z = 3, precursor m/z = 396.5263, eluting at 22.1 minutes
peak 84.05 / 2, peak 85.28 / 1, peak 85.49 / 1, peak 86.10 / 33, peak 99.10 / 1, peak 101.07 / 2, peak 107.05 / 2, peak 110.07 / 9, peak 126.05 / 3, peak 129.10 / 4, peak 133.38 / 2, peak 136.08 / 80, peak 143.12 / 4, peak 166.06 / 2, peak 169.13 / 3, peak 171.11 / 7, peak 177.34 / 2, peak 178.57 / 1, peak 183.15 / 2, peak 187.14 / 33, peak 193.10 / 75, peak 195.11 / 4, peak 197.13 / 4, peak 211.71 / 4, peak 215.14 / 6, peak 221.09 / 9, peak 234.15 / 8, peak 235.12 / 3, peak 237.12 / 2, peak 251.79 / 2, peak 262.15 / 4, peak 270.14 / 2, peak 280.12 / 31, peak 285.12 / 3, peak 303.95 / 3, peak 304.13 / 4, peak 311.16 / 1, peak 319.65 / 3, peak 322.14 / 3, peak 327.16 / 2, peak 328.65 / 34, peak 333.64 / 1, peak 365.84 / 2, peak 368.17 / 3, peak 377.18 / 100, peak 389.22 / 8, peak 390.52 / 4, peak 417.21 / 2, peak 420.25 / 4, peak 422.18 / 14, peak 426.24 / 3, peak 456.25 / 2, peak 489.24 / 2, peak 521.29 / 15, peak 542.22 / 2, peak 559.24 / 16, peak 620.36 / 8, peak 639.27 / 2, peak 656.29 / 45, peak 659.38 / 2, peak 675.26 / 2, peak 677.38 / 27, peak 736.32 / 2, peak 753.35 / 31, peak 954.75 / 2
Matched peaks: 86.10 imm L/I, 110.07 imm H, 136.08 imm Y, 187.14 TL-CO internal, 193.10 a2, 195.11 PP internal, 197.13 TL-H2O internal, 215.14 TL internal, 221.09 b2, 235.12 PH internal, 262.15 y2, 280.12 y4++, 304.13 b3-H2O, 319.65 y5-H2O++, 322.14 b3, 328.65 y5++, 368.17 y6-H2O++, 377.18 y6++, 390.52 precursor-H2O+++, 417.21 b4-H2O, 422.18 y3, 559.24 y4, 639.27 y5-NH3, 656.29 y5, 736.32 y6-NH3, 753.35 y6
Match: GYTLPPHC(+57.02)SR (secure)
Formula: C51H78N16O15S; Calculated monoisotopic mass: 1186.5553 Da; Backbone bonds with an ion: 7 of 9; From protein: Creatine kinase M-type (Ckm, P07310); Protein's organism: Mus musculus; Stretches of unproven order: G1-Y2, S9-R10

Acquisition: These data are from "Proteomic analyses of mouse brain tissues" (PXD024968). The sample derives from Mus musculus. The protease used was trypsin. The mass spectrometer used was Q Exactive HF, with HCD as the fragmentation method.